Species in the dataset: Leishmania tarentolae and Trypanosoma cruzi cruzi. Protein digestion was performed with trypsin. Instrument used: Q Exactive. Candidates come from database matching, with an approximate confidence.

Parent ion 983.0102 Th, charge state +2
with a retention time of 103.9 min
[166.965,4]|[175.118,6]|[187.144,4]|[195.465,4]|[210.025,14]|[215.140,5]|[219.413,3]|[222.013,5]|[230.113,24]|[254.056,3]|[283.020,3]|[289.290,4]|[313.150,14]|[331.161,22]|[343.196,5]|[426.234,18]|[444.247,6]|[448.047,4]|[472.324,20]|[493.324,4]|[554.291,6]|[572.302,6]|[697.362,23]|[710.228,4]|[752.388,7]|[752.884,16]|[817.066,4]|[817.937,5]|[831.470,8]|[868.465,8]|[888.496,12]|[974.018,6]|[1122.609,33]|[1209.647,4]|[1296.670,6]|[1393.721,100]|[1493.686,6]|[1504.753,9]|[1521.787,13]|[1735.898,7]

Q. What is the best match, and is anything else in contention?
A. {"TQTIQPSSPHGPFDLAIR": "99%"}

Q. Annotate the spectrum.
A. y1 at 175.118; int TI-CO at 187.144; int TI at 215.140; b2 at 230.113; b3-H2O at 313.150; b3 at 331.161; int QTI at 343.196; b4-H2O at 426.234; b4 at 444.247; y4 at 472.324; b5-H2O at 554.291; b5 at 572.302; y13 2+ at 697.362; y14-H2O 2+ at 752.388; y14-NH3 2+ at 752.884; y15 2+ at 817.937; y7 at 831.470; y16 2+ at 868.465; y8 at 888.496; prec-H2O 2+ at 974.018; y10 at 1122.609; y11 at 1209.647; y12 at 1296.670; y13 at 1393.721; b14 at 1493.686; y14-NH3 at 1504.753; y14 at 1521.787; y16 at 1735.898

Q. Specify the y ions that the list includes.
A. y1, y4, y7, y8, y10, y11, y12, y13, y14, y15 and y16.

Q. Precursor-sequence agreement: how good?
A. The error is -2.9 ppm, given a calculated m/z of 983.0131.

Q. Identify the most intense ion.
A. m/z 1393.721 is assigned as y13, that is, the last 13 residues (PSSPHGPFDLAIR), charge 1+.

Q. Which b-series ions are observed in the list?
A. b2, b3, b4, b5 and b14.